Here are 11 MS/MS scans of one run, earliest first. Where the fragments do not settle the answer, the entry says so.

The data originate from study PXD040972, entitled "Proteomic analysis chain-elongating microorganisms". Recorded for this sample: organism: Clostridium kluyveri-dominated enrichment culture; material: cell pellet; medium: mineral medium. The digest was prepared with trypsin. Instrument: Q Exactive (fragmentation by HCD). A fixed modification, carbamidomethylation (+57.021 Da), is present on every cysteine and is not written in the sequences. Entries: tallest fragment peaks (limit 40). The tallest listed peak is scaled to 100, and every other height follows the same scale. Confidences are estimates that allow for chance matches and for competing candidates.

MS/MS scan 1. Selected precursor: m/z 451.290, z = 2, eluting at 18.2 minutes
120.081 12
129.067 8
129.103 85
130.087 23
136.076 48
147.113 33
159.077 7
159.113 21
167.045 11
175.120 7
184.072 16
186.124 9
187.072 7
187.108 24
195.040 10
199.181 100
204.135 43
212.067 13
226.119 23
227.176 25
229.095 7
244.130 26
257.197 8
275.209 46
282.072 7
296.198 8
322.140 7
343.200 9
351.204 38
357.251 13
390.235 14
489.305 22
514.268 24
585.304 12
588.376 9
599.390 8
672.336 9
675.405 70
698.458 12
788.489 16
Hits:
- LLSVVDKK (almost certain, 99%)
Calculated mass: 900.5644 Da | Observed mass: 900.565 Da | Residues the ladder does not order: none
Fragment assignments:
199.181 a(2)+
129.103 y(1)-H2O+
675.405 y(6)+
275.209 y(2)+
147.113 y(1)+
244.130 int. DK
227.176 b(2)+
187.108 int. SV
130.087 y(1)-NH3+
489.305 y(4)+
159.113 int. SV-CO
788.489 y(7)+
390.235 y(3)+
588.376 y(5)+
343.200 int. VDK
257.197 y(2)-H2O+
296.198 b(3)-H2O+

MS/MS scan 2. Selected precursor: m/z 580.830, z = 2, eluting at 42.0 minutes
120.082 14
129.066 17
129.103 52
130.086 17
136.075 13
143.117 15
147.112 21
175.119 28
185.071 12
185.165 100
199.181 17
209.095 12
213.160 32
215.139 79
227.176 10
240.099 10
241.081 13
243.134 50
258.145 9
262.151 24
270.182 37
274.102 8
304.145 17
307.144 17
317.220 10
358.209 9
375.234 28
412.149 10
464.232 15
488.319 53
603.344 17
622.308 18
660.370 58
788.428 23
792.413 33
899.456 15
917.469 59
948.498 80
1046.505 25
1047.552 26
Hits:
- IVGVGLGTTSEK (almost certain, 98%)
Calculated mass: 1159.6449 Da | Observed mass: 1159.645 Da | Residues the ladder does not order: G5-L6, G7-T8, T9-E11
Fragment assignments:
185.165 a(2)+
948.498 y(10)+
129.103 y(1)-H2O+
270.182 b(3)+
792.413 y(8)+
213.160 b(2)+
1047.552 y(11)+
147.112 y(1)+
622.308 y(6)+
130.086 y(1)-NH3+
464.232 y(4)+
258.145 y(2)-H2O+

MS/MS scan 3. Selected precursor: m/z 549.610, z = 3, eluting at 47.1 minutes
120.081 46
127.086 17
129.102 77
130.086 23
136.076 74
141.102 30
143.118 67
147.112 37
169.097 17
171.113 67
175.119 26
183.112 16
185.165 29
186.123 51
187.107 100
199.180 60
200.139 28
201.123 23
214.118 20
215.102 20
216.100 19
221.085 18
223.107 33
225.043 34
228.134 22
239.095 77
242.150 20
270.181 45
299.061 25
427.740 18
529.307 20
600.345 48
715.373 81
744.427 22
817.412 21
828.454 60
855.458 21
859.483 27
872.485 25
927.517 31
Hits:
- DVLNEMKDNEVGKR (about even, 40%)
- something unlisted (about even, 60%)
Observed mass: 1645.808 Da
Fragment assignments:
187.107 a(2)+
927.517 y(8)-H2O+
175.119 y(1)+
817.412 y(7)+
215.102 b(2)+

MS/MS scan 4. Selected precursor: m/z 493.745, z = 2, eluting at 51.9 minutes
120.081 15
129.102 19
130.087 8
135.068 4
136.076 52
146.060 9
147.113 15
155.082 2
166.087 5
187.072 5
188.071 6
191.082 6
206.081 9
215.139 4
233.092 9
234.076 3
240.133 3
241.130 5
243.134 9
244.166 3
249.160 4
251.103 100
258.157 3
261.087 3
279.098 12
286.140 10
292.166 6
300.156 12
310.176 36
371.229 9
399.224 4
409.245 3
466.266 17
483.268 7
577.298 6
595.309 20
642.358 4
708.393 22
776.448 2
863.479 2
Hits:
- DYIEGVYK (almost certain, 98%)
Calculated mass: 985.4757 Da | Observed mass: 985.475 Da | Residues the ladder does not order: D1-Y2
Fragment assignments:
251.103 a(2)+
136.076 imm(Y)
310.176 y(2)+
708.393 y(6)+
595.309 y(5)+
129.102 y(1)-H2O+
466.266 y(4)+
147.113 y(1)+
279.098 b(2)+
300.156 int. IEG
286.140 int. EGV
243.134 int. IE
130.087 y(1)-NH3+
577.298 y(5)-H2O+
292.166 y(2)-H2O+
187.072 int. EG
399.224 int. IEGV
215.139 int. IE-CO
261.087 b(2)-H2O+
409.245 y(3)+

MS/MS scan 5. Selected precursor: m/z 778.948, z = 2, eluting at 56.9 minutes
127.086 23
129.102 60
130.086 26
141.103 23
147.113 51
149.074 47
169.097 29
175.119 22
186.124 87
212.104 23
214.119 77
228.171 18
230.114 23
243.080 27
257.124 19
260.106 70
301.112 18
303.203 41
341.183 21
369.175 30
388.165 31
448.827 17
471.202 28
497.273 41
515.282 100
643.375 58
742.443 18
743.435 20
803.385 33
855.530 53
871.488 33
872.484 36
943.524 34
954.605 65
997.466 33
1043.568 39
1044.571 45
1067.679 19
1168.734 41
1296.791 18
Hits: no peptide assigned
Observed mass: 1555.881 Da

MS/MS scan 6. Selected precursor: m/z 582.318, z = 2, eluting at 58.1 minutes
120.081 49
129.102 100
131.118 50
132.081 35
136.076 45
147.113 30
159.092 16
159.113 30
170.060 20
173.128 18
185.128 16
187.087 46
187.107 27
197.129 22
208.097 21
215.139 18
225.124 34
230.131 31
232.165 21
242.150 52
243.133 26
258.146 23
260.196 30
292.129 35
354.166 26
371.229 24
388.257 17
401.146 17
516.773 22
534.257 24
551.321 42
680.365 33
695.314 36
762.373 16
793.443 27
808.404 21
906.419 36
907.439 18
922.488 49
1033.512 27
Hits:
- IQELEYQLK (almost certain, 99%)
Calculated mass: 1162.6234 Da | Observed mass: 1162.621 Da | Residues the ladder does not order: I1-Q2
Fragment assignments:
129.102 y(1)-H2O+
242.150 b(2)+
922.488 y(7)+
136.076 imm(Y)
551.321 y(4)+
225.124 b(2)-NH3+
680.365 y(5)+
260.196 y(2)+
147.113 y(1)+
1033.512 y(8)-NH3+
793.443 y(6)+
354.166 b(3)-NH3+
534.257 int. LEYQ
371.229 y(3)-NH3+
516.773 y(8)-H2O++
388.257 y(3)+

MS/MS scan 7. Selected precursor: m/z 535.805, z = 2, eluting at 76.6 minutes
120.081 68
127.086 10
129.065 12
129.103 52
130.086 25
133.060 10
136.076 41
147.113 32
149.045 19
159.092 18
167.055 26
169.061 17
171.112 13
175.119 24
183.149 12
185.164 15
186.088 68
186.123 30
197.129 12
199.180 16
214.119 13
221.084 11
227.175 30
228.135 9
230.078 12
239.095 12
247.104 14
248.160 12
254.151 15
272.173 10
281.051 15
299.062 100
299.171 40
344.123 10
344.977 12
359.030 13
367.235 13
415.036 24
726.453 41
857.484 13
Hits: no confident match
Observed mass: 1069.595 Da

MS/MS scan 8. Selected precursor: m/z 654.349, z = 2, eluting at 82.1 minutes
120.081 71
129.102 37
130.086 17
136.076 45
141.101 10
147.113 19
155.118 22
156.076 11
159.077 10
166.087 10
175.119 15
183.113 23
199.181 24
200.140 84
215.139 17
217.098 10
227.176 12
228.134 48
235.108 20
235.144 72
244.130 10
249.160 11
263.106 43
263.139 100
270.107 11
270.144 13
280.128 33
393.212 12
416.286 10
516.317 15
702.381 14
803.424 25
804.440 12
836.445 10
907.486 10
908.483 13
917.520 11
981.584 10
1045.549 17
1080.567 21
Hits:
- INYSGKELLDR (about even, 55%)
- something unlisted (about even, 45%)
Observed mass: 1306.683 Da
Fragment assignments:
200.140 a(2)+
228.134 b(2)+
136.076 imm(Y)
1080.567 y(9)+
175.119 y(1)+
516.317 y(4)+

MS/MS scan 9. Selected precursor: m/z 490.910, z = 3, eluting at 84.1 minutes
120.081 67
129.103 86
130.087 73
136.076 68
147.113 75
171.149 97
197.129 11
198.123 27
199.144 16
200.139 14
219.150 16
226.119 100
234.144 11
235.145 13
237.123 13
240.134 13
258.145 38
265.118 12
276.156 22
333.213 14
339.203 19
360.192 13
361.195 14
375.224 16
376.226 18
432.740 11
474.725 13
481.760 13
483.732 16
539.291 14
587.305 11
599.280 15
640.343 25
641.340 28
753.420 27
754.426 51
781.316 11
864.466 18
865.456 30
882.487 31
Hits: no peptide assigned
Observed mass: 1469.708 Da

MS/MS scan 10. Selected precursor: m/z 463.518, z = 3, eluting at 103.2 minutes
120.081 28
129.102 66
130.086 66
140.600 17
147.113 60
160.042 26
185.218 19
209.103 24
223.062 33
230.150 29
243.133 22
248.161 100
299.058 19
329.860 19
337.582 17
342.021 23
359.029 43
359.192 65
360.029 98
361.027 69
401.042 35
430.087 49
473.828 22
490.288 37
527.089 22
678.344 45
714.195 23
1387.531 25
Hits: unidentified
Observed mass: 1387.532 Da

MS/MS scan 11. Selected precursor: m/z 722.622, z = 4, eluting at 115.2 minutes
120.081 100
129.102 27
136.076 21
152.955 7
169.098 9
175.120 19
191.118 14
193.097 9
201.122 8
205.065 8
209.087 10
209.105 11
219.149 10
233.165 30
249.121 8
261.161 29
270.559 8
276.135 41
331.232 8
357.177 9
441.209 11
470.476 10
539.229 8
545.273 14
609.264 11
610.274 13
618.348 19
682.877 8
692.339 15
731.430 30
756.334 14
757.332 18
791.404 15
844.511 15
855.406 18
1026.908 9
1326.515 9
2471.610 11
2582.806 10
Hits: none found
Observed mass: 2886.459 Da